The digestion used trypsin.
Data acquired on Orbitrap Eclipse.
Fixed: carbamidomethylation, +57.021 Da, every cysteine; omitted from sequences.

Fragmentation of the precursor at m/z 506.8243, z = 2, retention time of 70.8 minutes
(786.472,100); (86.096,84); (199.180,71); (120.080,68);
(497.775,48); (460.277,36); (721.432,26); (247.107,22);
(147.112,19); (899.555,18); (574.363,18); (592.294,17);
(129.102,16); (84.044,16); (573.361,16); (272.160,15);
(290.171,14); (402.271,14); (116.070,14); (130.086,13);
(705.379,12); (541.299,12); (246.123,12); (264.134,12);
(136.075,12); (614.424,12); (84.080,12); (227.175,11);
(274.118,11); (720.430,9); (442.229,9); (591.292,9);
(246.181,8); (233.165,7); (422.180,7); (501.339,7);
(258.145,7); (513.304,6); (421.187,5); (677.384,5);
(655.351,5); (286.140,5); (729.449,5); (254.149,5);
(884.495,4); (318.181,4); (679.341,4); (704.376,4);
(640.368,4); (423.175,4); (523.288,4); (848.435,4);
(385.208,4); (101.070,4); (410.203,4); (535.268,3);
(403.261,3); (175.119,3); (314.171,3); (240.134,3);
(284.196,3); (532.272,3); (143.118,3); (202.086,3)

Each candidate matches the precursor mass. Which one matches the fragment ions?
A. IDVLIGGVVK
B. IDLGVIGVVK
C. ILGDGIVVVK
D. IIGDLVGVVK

D
b and y ions matched: 4 for A, 5 for B, 8 for C and 10 for D.

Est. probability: 0.99
Interpreted peaks: 786.472 is y8 | 86.096 is imm. L/I | 199.180 is a2 | 147.112 is y1 | 899.555 is y9 | 129.102 is y1-H2O | 402.271 is y4 | 130.086 is y1-NH3 | 614.424 is y6 | 84.080 is imm. K-NH3 | 227.175 is b2 | 246.181 is y2 | 501.339 is y5 | 286.140 is internal IGD | 729.449 is y7 | 385.208 is internal GDLV | 284.196 is b3